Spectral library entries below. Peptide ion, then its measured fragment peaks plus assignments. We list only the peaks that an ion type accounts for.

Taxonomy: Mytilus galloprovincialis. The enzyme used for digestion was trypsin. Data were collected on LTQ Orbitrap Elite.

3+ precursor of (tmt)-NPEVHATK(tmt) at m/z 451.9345
#1 m/z = 110.071, intensity = 100, assignment = immonium H
#2 m/z = 181.109, intensity = 6, assignment = HA-CO internal
#3 m/z = 199.108, intensity = 2, assignment = PE-CO internal
#4 m/z = 209.104, intensity = 6, assignment = HA internal
#5 m/z = 227.103, intensity = 3, assignment = PE internal
#6 m/z = 230.171, intensity = 39, assignment = tag ion
#7 m/z = 316.219, intensity = 3, assignment = a(1)
#8 m/z = 326.171, intensity = 2, assignment = PEV internal
#9 m/z = 343.211, intensity = 3, assignment = y(4)^2+
#10 m/z = 344.213, intensity = 49, assignment = b(1)
#11 m/z = 376.276, intensity = 21, assignment = y(1)
#12 m/z = 441.265, intensity = 4, assignment = b(2)
#13 m/z = 459.314, intensity = 2, assignment = y(2)-H2O
#14 m/z = 477.324, intensity = 41, assignment = y(2)
#15 m/z = 530.350, intensity = 4, assignment = y(3)-H2O
#16 m/z = 542.314, intensity = 24, assignment = a(3)
#17 m/z = 548.361, intensity = 59, assignment = y(3)
#18 m/z = 570.309, intensity = 88, assignment = b(3)
#19 m/z = 641.383, intensity = 13, assignment = a(4)
#20 m/z = 669.378, intensity = 41, assignment = b(4)
#21 m/z = 685.421, intensity = 13, assignment = y(4)
P(correct): 99%

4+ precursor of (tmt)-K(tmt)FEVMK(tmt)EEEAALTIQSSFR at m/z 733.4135
#1 m/z = 102.055, intensity = 10, assignment = immonium E
#2 m/z = 120.081, intensity = 50, assignment = immonium F
#3 m/z = 175.119, intensity = 36, assignment = y(1)
#4 m/z = 230.170, intensity = 100, assignment = tag ion
#5 m/z = 305.161, intensity = 9, assignment = y(2)-NH3
#6 m/z = 496.252, intensity = 31, assignment = y(4)
#7 m/z = 587.430, intensity = 11, assignment = b(1)
#8 m/z = 607.283, intensity = 9, assignment = y(5)-NH3
#9 m/z = 624.314, intensity = 47, assignment = y(5)
#10 m/z = 737.394, intensity = 19, assignment = y(6)
#11 m/z = 838.442, intensity = 74, assignment = y(7)
#12 m/z = 951.525, intensity = 31, assignment = y(8)
#13 m/z = 1022.563, intensity = 17, assignment = y(9)
#14 m/z = 1093.608, intensity = 24, assignment = y(10)
#15 m/z = 1222.631, intensity = 12, assignment = y(11)
#16 m/z = 1351.676, intensity = 13, assignment = y(12)
#17 m/z = 1480.722, intensity = 33, assignment = y(13)
P(correct): 99%

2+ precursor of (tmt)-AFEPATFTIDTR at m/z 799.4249
#1 m/z = 112.087, intensity = 12, assignment = immonium R-NH3
#2 m/z = 120.081, intensity = 21, assignment = immonium F
#3 m/z = 175.119, intensity = 36, assignment = y(1)
#4 m/z = 230.171, intensity = 70, assignment = tag ion
#5 m/z = 273.213, intensity = 12, assignment = a(1)
#6 m/z = 276.167, intensity = 100, assignment = y(2)
#7 m/z = 301.208, intensity = 28, assignment = b(1)
#8 m/z = 420.283, intensity = 18, assignment = a(2)
#9 m/z = 448.276, intensity = 23, assignment = b(2)
#10 m/z = 549.326, intensity = 24, assignment = a(3)
#11 m/z = 577.320, intensity = 22, assignment = b(3)
#12 m/z = 745.410, intensity = 23, assignment = b(5)
#13 m/z = 846.446, intensity = 11, assignment = b(6)
#14 m/z = 1021.529, intensity = 54, assignment = y(9)
#15 m/z = 1297.647, intensity = 14, assignment = y(11)
P(correct): 99%